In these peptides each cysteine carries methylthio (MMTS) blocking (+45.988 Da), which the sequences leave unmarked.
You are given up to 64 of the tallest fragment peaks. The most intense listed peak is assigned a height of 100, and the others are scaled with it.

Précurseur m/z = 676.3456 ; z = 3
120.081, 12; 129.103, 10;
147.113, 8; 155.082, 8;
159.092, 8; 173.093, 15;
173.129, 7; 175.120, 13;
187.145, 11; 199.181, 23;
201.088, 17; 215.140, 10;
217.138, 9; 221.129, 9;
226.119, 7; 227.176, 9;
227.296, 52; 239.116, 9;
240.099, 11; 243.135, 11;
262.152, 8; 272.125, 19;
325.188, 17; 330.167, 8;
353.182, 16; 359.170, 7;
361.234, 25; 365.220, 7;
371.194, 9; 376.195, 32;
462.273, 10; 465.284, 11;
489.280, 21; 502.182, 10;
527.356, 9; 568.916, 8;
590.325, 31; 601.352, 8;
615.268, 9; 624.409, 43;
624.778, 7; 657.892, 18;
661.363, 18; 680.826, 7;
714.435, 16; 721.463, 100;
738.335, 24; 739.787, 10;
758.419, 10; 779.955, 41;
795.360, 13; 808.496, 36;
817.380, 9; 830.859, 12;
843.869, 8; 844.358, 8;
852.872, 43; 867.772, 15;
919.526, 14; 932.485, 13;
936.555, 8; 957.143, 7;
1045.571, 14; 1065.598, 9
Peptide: EAAVCLSELEQSPPPAVLK (high)
PTMs: only the fixed ones; Precursor mass error: +1.7 ppm; Bonds covered: 10 of 18; Measured neutral mass: 2026.015 Da; Order not shown by the fragments: E1-A2, C5-L9, P15-L18
Matched peaks: 147.113 is y1 | 527.356 is y5 | 624.409 is y6 | 721.463 is y7 | 361.234 is y7^2 | 808.496 is y8 | 936.555 is y9 | 1065.598 is y10 | 201.088 is b2 | 272.125 is b3 | 371.194 is b4 | 129.103 is y1-H2O | 919.526 is y9-NH3 | 353.182 is b4-H2O | 502.182 is b5-H2O | 615.268 is b6-H2O | 173.093 is a2 | 330.167 is int(LSE) | 365.220 is int(PPAV) | 462.273 is int(PPPAV)

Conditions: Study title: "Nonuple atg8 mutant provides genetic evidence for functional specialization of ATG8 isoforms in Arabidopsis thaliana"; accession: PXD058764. The sample is from Arabidopsis thaliana. Experimental condition: strain: Col-0; material: seedlings, 7-day-old; extract: streptavidin pull-down of biotinylated proteins, on-bead trypsin digest. Protease: trypsin. Mass spectrometer Orbitrap Exploris 480, fragmentation HCD.